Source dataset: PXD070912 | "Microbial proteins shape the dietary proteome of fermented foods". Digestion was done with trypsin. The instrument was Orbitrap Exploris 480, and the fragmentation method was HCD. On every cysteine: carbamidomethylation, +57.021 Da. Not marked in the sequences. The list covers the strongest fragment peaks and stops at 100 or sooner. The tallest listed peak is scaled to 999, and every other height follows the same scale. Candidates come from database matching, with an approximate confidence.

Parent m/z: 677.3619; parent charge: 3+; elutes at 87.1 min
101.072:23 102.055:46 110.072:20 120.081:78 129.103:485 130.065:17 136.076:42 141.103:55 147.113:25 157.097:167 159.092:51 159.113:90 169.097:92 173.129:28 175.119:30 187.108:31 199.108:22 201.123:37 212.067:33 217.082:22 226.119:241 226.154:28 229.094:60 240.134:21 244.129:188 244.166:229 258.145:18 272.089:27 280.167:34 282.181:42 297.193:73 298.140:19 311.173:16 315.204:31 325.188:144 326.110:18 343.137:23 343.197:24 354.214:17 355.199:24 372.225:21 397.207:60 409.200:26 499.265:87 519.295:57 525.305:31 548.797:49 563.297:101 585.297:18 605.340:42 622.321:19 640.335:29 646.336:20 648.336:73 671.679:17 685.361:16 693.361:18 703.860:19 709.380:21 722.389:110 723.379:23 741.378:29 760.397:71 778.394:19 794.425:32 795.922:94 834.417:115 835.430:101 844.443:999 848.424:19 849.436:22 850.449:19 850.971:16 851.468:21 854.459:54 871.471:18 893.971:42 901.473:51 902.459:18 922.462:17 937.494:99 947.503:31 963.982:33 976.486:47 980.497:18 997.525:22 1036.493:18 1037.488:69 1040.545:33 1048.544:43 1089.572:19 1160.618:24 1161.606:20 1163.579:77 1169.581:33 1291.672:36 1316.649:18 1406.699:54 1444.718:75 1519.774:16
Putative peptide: GVSVPALDKDTLWEFQPK [secure]
Mods: none | Chemical formula: C94H144N22O28 | Precursor mass error: +5.8 ppm | Matched intensity: 70% | Bonds covered: 16 of 17
Matched peaks:
y1	147.11
y2	244.17
y3	372.23
y4	519.30
y5	648.34
y6	834.42
y7	947.50
y8	1048.54
y9	1163.58
y10	1291.67
y10++	646.34
y11	1406.70
y11++	703.86
y12	1519.77
y12++	760.40
y13++	795.92
y14++	844.44
y16++	937.49
b2	157.10
b3	244.13
b4	343.20
b16++	893.97
y2-H2O	226.15
y3-H2O	354.21
y3-NH3	355.20
y6-NH3++	409.20
y14-H2O++	835.43
b3-H2O	226.12
b4-H2O	325.19
a2	129.10
a4	315.20
parent-NH3+++	671.68
int(PA-CO)	141.10
int(VS-CO)	159.11
int(PA)	169.10
int(VS)	187.11
int(DT)	217.08
int(PAL)	282.18
int(PALD)	397.21
int(PALDK)	525.31
int(PALDKD)	640.34
immonium Q	101.07
immonium E	102.06
immonium F	120.08
immonium W	159.09